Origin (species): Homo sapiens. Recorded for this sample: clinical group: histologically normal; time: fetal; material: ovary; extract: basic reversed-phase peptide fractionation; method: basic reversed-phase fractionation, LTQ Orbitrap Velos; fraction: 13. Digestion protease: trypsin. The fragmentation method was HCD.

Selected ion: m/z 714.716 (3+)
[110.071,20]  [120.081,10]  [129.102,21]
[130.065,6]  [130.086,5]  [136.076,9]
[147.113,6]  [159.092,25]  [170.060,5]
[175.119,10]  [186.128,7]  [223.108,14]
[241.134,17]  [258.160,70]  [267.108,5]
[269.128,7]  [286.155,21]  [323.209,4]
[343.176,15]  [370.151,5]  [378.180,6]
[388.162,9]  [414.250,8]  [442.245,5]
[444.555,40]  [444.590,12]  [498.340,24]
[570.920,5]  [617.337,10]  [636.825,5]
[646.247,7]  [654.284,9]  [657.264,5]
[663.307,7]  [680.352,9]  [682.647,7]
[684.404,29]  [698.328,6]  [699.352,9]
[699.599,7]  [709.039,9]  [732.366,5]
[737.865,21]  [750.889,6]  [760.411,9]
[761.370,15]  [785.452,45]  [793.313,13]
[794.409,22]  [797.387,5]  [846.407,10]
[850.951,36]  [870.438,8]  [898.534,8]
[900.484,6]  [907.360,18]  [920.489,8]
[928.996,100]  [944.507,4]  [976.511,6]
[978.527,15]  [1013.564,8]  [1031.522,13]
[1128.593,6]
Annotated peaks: {"y1": 175.12, "y6": 617.34, "y7": 732.37, "y8": 846.41, "y10": 1031.52, "y13 2+": 680.35, "y14 2+": 737.87, "y15 2+": 794.41, "y16 2+": 850.95, "y17 2+": 900.48, "y18 2+": 929.00, "y19 2+": 978.53, "b2": 286.16, "b3": 343.18, "b4": 442.25, "y18-NH3 2+": 920.49, "a2": 258.16, "a4": 414.25, "prec-NH3 3+": 709.04, "imm(W)": 159.09}
Shortlist:
  WVGVILDEAKGKNDGTVQGR (0.99)
PTMs: none
Molecular formula: C93H152N28O30
Bonds covered: 12 of 19
Precursor neutral mass: 2141.126 Da
Residues the ladder does not order: E8-K10, G11-K12, G15-G19